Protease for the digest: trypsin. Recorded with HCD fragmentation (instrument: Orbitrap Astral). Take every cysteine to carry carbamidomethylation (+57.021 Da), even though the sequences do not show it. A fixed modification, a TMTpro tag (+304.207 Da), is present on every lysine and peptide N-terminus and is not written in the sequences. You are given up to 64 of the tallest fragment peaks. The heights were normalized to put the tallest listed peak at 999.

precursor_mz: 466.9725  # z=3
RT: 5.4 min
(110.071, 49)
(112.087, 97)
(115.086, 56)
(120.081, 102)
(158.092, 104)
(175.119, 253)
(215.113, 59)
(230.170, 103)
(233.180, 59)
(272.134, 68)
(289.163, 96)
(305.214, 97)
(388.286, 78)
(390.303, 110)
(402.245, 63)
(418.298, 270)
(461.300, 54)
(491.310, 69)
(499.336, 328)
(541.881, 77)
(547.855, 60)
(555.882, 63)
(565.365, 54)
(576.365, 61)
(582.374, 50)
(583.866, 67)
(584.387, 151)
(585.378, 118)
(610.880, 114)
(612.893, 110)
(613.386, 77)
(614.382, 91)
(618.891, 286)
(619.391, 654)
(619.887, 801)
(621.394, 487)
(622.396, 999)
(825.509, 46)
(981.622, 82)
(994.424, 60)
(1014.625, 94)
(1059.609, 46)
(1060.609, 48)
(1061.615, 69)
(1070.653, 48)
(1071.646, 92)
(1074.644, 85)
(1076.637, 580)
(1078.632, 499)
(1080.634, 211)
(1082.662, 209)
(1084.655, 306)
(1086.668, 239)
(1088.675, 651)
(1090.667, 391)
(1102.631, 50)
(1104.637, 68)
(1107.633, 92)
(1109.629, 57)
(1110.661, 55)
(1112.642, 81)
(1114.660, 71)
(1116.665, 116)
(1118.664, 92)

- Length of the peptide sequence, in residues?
  The peptide has 7 residues.

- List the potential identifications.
  IFKLGGR [0.99]

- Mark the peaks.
  112.087 -> immonium R-NH3 | 120.081 -> immonium F | 158.092 -> y1-NH3 | 175.119 -> y1 | 215.113 -> y2-NH3 | 272.134 -> y3-NH3 | 289.163 -> y3 | 305.214 -> whole tag | 390.303 -> a1 | 402.245 -> y4 | 418.298 -> b1 | 461.300 -> precursor-NH3^3 | 491.310 -> y6^2 | 499.336 -> b3^2 | 555.882 -> b4^2 | 565.365 -> b2 | 584.387 -> b5^2 | 612.893 -> b6^2 | 981.622 -> y6

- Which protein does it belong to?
  Myelin basic protein (MBP, P02686), residues 287 to 293.

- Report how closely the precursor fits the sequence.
  Theoretical m/z = 466.9741, thus error = -3.4 ppm.